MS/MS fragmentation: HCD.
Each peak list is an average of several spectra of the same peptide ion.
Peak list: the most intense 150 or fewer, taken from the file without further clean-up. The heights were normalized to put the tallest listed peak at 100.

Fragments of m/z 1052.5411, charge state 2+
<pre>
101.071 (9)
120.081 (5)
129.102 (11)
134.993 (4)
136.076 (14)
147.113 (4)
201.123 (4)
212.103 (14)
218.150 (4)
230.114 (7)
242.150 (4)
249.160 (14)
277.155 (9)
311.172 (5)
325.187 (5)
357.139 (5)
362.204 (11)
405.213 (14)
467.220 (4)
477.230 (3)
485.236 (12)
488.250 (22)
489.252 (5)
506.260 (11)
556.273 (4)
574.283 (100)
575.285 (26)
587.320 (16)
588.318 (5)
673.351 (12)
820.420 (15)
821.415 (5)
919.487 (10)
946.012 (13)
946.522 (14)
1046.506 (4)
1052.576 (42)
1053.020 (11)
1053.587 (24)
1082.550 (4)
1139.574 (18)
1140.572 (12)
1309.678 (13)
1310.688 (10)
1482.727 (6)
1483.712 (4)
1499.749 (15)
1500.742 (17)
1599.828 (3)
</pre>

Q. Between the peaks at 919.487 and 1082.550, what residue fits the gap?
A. They sit 163.063 apart, and that matches tyrosine (Y) (residue mass 163.063).

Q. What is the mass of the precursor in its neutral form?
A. M = (m/z − 1.00728) × 2 = 2103.068 Da.

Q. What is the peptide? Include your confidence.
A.
- YIQTVW(kyn)GLGYVFVPDGSKA, probability 99%

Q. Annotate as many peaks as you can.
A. 101.071 immonium Q | 120.081 immonium F | 136.076 immonium Y | 201.123 y2-NH3 | 212.103 QT-H2O internal | 218.150 y2 | 230.114 QT internal | 242.150 IQ internal | 249.160 a2 | 277.155 b2 | 357.139 PDGS internal | 362.204 y4 | 405.213 b3 | 477.230 y5 | 485.236 PDGSK internal | 488.250 b4-H2O | 489.252 b4-H2O iso1 | 506.260 b4 | 556.273 y6-H2O | 574.283 y6 | 575.285 y6 iso1 | 587.320 b5-H2O | 588.318 b5-H2O iso1 | 673.351 y7 | 820.420 y8 | 821.415 y8 iso1 | 919.487 y9 | 1082.550 y10 | 1139.574 y11 | 1140.572 y11 iso1 | 1309.678 y13 | 1310.688 y13 iso1 | 1482.727 y14-NH3 | 1483.712 y14-NH3 iso1 | 1499.749 y14 | 1500.742 y14 iso1

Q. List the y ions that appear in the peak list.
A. y2, y4, y5, y6, y7, y8, y9, y10, y11, y13 and y14.

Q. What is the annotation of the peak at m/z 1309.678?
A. That's y13 at m/z 1309.678, in other words the last 13 residues (GLGYVFVPDGSKA), charge 1+.

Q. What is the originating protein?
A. DNA-binding dual transcriptional regulator OmpR (ompR, P0AA16), residues 221 to 239.

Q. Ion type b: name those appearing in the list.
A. b2, b3 and b4.